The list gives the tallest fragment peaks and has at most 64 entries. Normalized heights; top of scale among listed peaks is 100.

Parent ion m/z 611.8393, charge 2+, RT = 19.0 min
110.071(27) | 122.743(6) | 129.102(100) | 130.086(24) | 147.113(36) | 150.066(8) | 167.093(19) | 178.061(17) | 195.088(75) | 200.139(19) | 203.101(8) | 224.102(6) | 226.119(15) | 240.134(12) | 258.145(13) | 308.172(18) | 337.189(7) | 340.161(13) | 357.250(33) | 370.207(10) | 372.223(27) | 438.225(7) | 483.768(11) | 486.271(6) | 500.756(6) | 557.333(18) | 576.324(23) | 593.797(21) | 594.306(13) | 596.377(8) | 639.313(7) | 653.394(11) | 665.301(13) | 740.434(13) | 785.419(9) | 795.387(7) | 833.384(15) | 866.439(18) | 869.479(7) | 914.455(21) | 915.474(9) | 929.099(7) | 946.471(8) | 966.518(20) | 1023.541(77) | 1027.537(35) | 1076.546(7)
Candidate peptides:
#1 AKGPESGPAAPLK (probable)
Precursor error: -6.3 ppm
Explained intensity: 50%
Bond coverage: 10 of 12
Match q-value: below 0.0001
Precursor neutral mass: 1221.664 Da
Annotation:
129.10	y1-H2O
130.09	y1-NH3
147.11	y1
200.14	b2
226.12	internal-GPA
240.13	b3-NH3
337.19	b4-NH3
357.25	y3
483.77	y10++
576.32	y12++
596.38	y6
653.39	y7
740.43	y8
795.39	b9
866.44	b10
869.48	y9
946.47	b11-NH3
966.52	y10
1023.54	y11
Probable co-eluting peptide: GHLENNPALEK (2+, m/z 611.32): b2 195.09, b3 308.17, y5 557.33, b6 665.30, y7 785.42, b8 833.38, y8 914.46, y9 1027.54

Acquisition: The study's record names Homo sapiens and Mus musculus. Sample details: strain: C57BL/6; material: cerebellum; genotype: wild type; extract: whole tissue lysate (8 M urea); method: Orbitrap Exploris 480. Digestion of the proteins employed trypsin. Fragmentation type: HCD.